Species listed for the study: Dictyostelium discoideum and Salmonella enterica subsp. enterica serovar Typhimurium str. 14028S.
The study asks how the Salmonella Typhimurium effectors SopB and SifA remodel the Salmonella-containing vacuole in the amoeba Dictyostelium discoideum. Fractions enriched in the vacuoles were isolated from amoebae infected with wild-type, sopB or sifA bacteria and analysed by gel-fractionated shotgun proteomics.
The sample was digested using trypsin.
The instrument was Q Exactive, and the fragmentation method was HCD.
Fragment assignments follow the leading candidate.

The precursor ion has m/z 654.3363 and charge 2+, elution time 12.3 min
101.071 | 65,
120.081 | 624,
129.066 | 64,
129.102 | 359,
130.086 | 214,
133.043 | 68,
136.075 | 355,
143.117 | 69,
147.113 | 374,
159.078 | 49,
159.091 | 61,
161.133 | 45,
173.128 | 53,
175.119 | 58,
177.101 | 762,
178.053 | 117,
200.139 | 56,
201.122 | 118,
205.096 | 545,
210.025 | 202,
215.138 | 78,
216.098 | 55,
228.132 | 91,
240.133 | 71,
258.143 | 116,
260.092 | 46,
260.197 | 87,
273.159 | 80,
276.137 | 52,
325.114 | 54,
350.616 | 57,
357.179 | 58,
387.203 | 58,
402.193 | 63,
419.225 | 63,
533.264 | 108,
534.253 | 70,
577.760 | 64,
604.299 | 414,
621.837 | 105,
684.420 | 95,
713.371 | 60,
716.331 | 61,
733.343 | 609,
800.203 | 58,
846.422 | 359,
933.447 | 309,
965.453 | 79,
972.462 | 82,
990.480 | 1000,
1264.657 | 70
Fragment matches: 147.11 y(1); 419.23 y(4); 533.26 y(5); 604.30 y(6); 733.34 y(7); 846.42 y(8); 933.45 y(9); 990.48 y(10); 205.10 b(2); 129.10 y(1)-H2O; 130.09 y(1)-NH3; 273.16 y(3)-H2O; 402.19 y(4)-NH3; 716.33 y(7)-NH3; 972.46 y(10)-H2O; 177.10 a(2); 173.13 internal SI-CO; 201.12 internal SI; 240.13 internal LGS-H2O; 258.14 internal LGS; 101.07 Q immonium; 120.08 F immonium
Proposed peptide: GFLGSIEANQGSK
Posterior probability: 90%
Modifications: none; Theoretical neutral mass: 1306.6517 Da; Precursor mass error: +4.8 ppm; Matched intensity: 73%; Species: Dictyostelium discoideum